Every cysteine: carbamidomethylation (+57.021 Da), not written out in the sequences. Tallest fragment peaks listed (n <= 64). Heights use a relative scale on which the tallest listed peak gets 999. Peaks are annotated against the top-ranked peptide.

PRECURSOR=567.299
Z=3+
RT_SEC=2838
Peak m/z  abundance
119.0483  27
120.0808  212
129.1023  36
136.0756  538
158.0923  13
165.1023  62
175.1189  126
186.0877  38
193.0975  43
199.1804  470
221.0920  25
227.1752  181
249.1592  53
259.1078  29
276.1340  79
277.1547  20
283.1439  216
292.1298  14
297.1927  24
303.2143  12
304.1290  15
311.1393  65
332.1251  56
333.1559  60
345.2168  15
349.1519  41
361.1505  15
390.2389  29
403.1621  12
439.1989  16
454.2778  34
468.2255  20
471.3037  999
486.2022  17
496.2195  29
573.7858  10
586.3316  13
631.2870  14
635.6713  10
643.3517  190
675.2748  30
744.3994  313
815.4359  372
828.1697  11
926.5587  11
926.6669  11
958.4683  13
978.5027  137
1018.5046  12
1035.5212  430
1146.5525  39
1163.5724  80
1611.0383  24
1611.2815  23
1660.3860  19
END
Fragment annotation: 175.1189 -> y_1 +R; 303.2143 -> y_2 +K; 471.3037 -> y_4 +PA; 586.3316 -> y_5 +D; 643.3517 -> y_6 +G; 744.3994 -> y_7 +T; 815.4359 -> y_8 +A; 978.5027 -> y_9 +Y; 1035.5212 -> y_10 +G; 1163.5724 -> y_11 +Q; 227.1752 -> b_2 +LL; 390.2389 -> b_3 +Y; 158.0923 -> y_1-NH3; 454.2778 -> y_4-NH3; 1146.5525 -> y_11-NH3; 573.7858 -> y_11-NH3^2; 199.1804 -> a_2; 186.0877 -> internal QG; 193.0975 -> internal GY-CO; 221.0920 -> internal GY; 249.1592 -> internal LY-CO; 276.1340 -> internal FQ; 277.1547 -> internal LY; 283.1439 -> internal YF-CO; 292.1298 -> internal GYA; 297.1927 -> internal PAK; 311.1393 -> internal YF; 333.1559 -> internal FQG; 349.1519 -> internal QGY; 439.1989 -> internal YFQ; 496.2195 -> internal YFQG; 120.0808 -> Imm-F; 136.0756 -> Imm-Y
Top candidate: LLYFQGYATGDPAKR (very high, 99%)
Bonds covered: 12 of 14

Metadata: organism=Schistosoma mansoni. Adult worms perfused from mice at 45 days, fixed in RNAlater, microdissected; sonicated, RapiGest denaturation, reduction/alkylation, trypsin digestion; nano-LC-MS/MS DDA on Q Exactive HF, Orbitrap Fusion (CID/HCD) or Q Exactive (geLC). Sample conditions: material: esophageal fragment; time: adult, 45 days after mouse infection. The digest was prepared with trypsin.